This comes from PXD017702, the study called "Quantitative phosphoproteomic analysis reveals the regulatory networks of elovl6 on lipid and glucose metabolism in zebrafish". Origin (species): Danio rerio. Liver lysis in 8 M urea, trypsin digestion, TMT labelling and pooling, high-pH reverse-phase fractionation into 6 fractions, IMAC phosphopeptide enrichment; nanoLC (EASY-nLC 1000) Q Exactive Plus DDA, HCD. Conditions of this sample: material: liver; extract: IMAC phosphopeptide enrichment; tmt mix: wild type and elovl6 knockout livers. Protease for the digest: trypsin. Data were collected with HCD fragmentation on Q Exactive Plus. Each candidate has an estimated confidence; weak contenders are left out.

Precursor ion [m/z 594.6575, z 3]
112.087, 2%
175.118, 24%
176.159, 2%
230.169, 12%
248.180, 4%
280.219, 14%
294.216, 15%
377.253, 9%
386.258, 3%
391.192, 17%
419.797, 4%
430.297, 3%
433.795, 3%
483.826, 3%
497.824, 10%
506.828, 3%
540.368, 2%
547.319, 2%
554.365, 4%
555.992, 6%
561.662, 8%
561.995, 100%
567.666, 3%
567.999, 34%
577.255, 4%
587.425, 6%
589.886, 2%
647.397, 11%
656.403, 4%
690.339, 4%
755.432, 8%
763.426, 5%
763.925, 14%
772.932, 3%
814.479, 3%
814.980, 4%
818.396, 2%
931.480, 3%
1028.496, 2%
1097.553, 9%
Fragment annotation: {"175.12": "y1+", "391.19": "y3+", "577.26": "y5+", "690.34": "y6+", "818.40": "y7+", "931.48": "y8+", "587.43": "b1+", "294.22": "b1++", "1097.55": "y10-H3PO4+", "377.25": "b3-H3PO4++", "433.80": "b4-H3PO4++", "497.82": "b5-H3PO4++", "554.37": "b6-H3PO4++", "589.89": "b7-H3PO4++", "647.40": "b8-H3PO4++", "755.43": "b10-H3PO4++", "562.00": "p-H3PO4+++", "112.09": "imm. R-NH3", "230.17": "cleaved tag"}
Match: [+229.1629]-K[+229.1629]PS[+79.9663]LQIADTDR, probability 0.99
Modifications: a TMT 6/10/11-plex tag on the N-terminus, a TMT 6/10/11-plex tag on K1 and phosphorylation on S3
Monoisotopic mass: 1780.9490 Da
Precursor mass error: +0.9 ppm
Explained intensity: 66%
Cleavages seen: 7 of 10
Residues whose order the peaks leave open: P2-S3, A7-D8, T9-D10